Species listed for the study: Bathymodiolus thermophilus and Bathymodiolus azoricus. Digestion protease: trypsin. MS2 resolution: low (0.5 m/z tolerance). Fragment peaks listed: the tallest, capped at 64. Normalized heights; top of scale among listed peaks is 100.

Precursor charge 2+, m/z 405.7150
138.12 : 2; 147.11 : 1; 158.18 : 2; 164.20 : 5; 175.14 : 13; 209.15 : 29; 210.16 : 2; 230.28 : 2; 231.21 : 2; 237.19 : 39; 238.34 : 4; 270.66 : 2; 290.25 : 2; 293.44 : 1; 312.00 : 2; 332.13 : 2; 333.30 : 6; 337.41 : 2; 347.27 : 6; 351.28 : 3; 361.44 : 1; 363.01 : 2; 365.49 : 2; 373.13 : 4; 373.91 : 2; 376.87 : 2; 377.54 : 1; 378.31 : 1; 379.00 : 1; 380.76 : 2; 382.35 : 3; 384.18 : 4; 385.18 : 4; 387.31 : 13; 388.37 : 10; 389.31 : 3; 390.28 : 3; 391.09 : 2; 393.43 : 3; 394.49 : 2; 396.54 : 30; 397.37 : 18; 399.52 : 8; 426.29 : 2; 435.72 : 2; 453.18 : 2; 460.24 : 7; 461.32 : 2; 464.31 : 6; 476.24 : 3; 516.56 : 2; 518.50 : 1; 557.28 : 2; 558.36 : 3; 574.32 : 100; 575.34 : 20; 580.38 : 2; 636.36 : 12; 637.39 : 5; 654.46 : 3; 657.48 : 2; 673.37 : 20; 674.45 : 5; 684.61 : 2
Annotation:
- 175.14: y1 +R
- 290.25: y2 +D
- 347.27: y3 +G
- 460.24: y4 +L
- 574.32: y5 +N
- 673.37: y6 +V
- 237.19: b2 +HV
- 351.28: b3 +N
- 464.31: b4 +L
- 636.36: b6 +GD
- 557.28: y5-NH3
- 333.30: b3-H2O
- 209.15: a2
- 396.54: p-H2O(2+)
- 461.32: y4 iso1
- 575.34: y5 iso1
- 637.39: b6 iso1
- 674.45: y6 iso1
First choice: HVNLGDR
Posterior probability: 0.99
Modified residues: none; Calculated monoisotopic mass: 809.4144 Da; Precursor error: +1.3 ppm; Matched intensity: 68%; Cleavages seen: 6 of 6; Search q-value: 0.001; Neutral mass: 809.415 Da; Order not shown by the fragments: none